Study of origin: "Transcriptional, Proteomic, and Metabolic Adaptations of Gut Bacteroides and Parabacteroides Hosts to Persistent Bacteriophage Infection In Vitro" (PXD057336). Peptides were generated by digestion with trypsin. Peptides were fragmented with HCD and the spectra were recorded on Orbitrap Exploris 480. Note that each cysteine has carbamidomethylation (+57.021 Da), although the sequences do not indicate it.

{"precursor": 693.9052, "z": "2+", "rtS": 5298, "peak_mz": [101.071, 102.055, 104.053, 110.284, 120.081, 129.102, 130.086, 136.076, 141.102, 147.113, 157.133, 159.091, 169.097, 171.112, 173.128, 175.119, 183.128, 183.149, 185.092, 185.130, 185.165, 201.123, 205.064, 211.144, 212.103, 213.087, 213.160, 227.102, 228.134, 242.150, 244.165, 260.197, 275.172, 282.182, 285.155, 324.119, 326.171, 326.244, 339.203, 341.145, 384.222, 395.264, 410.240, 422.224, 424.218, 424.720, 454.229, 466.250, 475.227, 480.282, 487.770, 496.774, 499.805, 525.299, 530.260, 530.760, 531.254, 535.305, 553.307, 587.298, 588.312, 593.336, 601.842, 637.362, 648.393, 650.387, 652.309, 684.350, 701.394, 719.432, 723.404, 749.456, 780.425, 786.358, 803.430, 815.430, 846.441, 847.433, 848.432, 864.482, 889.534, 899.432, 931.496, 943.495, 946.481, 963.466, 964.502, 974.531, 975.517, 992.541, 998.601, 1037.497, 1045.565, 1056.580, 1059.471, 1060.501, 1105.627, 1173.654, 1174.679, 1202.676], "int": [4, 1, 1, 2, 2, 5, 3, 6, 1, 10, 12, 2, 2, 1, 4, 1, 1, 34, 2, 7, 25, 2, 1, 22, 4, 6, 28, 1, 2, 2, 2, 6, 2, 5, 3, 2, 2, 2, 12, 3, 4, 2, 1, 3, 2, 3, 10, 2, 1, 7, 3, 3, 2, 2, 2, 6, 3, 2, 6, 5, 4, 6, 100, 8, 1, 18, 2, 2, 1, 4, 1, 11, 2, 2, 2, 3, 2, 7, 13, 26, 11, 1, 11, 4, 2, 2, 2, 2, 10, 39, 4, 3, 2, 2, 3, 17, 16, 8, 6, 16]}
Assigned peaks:
147.113 y1+
260.197 y2+
480.282 y4+
650.387 y6+
749.456 y7+
864.482 y8+
992.541 y9+
496.774 y9++
1105.627 y10+
1202.676 y11+
601.842 y11++
637.362 y12++
185.130 b2+
282.182 b3+
395.264 b4+
129.102 y1-H2O+
130.086 y1-NH3+
974.531 y9-H2O+
975.517 y9-NH3+
487.770 y9-H2O++
157.133 a2+
141.102 internal-AP-CO
169.097 internal-AP
171.112 internal-GL
183.149 internal-PL-CO
211.144 internal-PL
228.134 internal-GLG
242.150 internal-LQ
339.203 internal-PLQ
410.240 internal-APLQ
454.229 internal-PLQD
101.071 imm. Q
136.076 imm. Y
Proposed peptides:
* LAPLQDVGLGYIK - 99%
Monoisotopic mass: 1385.7919 Da; Precursor error: +2.9 ppm; Share of listed intensity explained: 60%; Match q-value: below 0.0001; Precursor neutral mass: 1385.796 Da; Residues the ladder does not order: G8-L9, G10-Y11
Further peaks fit a co-eluting peptide: VINGLGIAIISTSK (2+), giving b2+ 213.160, b4+ 384.222, y4+ 422.224, y5+ 535.305, y6+ 648.393, y7+ 719.432, y9+ 889.534